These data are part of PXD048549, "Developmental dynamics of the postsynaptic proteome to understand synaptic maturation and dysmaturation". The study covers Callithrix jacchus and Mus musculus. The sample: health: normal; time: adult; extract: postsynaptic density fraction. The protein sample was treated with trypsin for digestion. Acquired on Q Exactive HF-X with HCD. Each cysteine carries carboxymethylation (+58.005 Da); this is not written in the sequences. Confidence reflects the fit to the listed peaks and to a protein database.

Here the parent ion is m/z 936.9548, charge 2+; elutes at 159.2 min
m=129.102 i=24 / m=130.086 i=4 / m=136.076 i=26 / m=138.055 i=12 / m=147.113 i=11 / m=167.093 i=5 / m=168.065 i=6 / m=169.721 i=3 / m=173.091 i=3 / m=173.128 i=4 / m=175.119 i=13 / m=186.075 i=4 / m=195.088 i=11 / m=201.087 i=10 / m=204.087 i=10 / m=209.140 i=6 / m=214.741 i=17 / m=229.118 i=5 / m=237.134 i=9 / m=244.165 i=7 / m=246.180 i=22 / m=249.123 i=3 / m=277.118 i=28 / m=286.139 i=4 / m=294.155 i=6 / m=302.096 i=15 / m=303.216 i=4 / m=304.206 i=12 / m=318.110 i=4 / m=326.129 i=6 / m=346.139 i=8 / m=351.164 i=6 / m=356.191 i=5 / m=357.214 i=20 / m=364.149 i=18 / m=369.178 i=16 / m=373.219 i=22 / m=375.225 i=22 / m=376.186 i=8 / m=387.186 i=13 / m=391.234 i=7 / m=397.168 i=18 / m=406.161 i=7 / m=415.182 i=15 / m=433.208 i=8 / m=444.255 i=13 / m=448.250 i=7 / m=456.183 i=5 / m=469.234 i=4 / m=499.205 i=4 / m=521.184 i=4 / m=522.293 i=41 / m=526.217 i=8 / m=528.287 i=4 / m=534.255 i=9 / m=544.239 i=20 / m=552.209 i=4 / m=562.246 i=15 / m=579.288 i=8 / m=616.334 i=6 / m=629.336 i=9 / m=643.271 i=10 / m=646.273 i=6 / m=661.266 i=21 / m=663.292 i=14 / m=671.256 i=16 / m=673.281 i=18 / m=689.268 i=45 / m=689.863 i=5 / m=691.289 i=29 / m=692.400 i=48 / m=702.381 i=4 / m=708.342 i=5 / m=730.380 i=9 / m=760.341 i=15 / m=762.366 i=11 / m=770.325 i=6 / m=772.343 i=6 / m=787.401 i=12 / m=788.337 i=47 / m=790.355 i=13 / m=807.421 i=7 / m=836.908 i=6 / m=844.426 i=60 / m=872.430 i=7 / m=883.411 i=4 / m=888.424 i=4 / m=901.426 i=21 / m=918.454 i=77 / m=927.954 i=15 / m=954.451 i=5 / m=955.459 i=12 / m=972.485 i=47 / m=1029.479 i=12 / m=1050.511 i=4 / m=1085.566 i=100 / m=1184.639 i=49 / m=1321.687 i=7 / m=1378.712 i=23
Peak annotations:
- y1+ +R, 175.119
- y3+ +PT, 373.219
- y4+ +A, 444.255
- y6+ +GQ, 629.336
- y7+ +T, 730.380
- y8+ +G, 787.401
- y9+ +G, 844.426
- y10+ +Q, 972.485
- y11+ +L, 1085.566
- y12+ +V, 1184.639
- y13+ +H, 1321.687
- y14+ +G, 1378.712
- y14++, 689.863
- y16++ +YM, 836.908
- y17++ +A, 872.430
- b2+ +EA, 201.087
- b3+ +Y, 364.149
- b5+ +MG, 552.209
- b6+ +H, 689.268
- b7+ +V, 788.337
- b8+ +L, 901.426
- b9+ +Q, 1029.479
- y3-NH3+, 356.191
- y10-NH3+, 955.459
- b3-H2O+, 346.139
- b6-H2O+, 671.256
- b7-H2O+, 770.325
- b8-H2O+, 883.411
- b16-H2O++, 790.355
- a2+, 173.091
- a7+, 760.341
- p-H2O++, 927.954
- GH-CO internal, 167.093
- GH internal, 195.088
- HV-CO internal, 209.140
- HV internal, 237.134
- GHV internal, 294.155
- MGH internal, 326.129
- immonium Y, 136.076
Candidates, best first:
* EAYMGHVLQGGTGQAPTR (confidence 99%)
Modified residues: none | Chemical formula: C79H125N25O26S | Calculated mass: 1871.8948 Da | Share of listed intensity explained: 49% | Bond coverage: 15 of 17 | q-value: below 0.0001